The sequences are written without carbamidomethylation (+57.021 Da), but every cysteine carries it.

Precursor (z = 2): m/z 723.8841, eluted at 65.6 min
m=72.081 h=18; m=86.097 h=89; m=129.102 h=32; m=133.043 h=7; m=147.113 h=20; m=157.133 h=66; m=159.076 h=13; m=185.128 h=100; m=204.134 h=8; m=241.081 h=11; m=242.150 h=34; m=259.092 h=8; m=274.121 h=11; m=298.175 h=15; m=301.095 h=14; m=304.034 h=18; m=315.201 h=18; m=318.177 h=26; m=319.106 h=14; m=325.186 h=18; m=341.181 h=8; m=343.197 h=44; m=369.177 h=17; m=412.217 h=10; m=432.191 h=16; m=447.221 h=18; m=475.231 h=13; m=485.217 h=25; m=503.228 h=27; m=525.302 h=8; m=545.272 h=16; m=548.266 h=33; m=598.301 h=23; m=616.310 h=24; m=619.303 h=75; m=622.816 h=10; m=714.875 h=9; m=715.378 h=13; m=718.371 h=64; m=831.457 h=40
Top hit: LAGTCIIVATEGNK (confidence 0.99)
Formula: C61H107N17O21S
Calculated monoisotopic mass: 1445.7548 Da
Precursor error: -0.8 ppm
Explained intensity: 89%
Backbone bonds with an ion: 11 of 13
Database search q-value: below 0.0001
Order not fixed by the main ion series: L1-A2, G12-N13
Labelled peaks: 72.081 V immonium | 86.097 L/I immonium | 129.102 y1-H2O | 133.043 C(cam) immonium | 147.113 y1 | 157.133 a2 | 159.076 int(GT) | 185.128 b2 | 242.150 b3 | 274.121 int(CI) | 301.095 int(GTC-H2O) | 315.201 a4 | 318.177 y3 | 319.106 int(GTC) | 325.186 b4-H2O | 343.197 b4 | 432.191 int(GTCI) | 447.221 y4 | 475.231 a5 | 485.217 b5-H2O | 503.228 b5 | 548.266 y5 | 598.301 b6-H2O | 616.310 b6 | 619.303 y6 | 622.816 y12-H2O²⁺ | 714.875 p-H2O²⁺ | 715.378 p-H2O²⁺ 13C | 718.371 y7 | 831.457 y8

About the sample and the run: Organism of origin: Cryptococcus neoformans VNI. Experimental condition: strain: clinical isolate 2807 (VNI); material: cytoplasmic protein extract of yeast cells; medium: minimal medium. Protein digestion was performed with trypsin. The peptides were measured on Q Exactive HF.